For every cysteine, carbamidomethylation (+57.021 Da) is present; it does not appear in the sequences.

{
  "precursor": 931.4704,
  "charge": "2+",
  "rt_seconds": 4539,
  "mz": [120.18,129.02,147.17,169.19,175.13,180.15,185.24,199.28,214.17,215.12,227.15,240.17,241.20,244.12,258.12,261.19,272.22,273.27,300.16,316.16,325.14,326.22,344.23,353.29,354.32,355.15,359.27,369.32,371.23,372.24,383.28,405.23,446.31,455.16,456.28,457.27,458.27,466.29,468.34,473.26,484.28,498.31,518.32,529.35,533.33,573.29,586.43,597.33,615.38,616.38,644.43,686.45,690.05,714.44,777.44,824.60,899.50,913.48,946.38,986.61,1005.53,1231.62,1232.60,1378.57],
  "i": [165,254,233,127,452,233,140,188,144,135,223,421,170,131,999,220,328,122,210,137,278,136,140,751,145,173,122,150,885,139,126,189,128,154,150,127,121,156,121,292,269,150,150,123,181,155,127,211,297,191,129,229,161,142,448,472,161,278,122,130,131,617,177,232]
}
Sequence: EQIIFPEIDYD(-h2o)KVDR
Assignment confidence: high, 85%
Competing matches: nothing close
Formula: C85H128N20O27
Calculated mass: 1860.9258 Da
Intensity explained: 42%
Bonds covered: 7 of 14
Peaks accounted for:
| m/z | ion |
|---|---|
| 175.13 | y1 |
| 777.44 | y6 |
| 1005.53 | y8 |
| 1231.62 | y10 |
| 1378.57 | y11 |
| 690.05 | y11^2 |
| 258.12 | b2 |
| 371.23 | b3 |
| 484.28 | b4 |
| 597.33 | y5-NH3 |
| 240.17 | b2-H2O |
| 353.29 | b3-H2O |
| 466.29 | b4-H2O |
| 120.18 | F immonium |
| 354.32 | b3-H2O 13C |
| 1232.60 | y10 13C |

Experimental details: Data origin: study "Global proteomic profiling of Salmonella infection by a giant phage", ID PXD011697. Organism of origin: Salmonella phage SPN3US. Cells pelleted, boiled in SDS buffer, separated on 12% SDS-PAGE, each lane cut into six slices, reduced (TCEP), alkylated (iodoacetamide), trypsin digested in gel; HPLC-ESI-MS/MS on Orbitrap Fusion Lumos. Recorded for this sample: material: cells; medium: M9CA medium with glucose. Proteins were cut into peptides with trypsin. Recorded on Orbitrap Fusion Lumos. Low-resolution MS/MS; allow 0.5 m/z on fragment masses.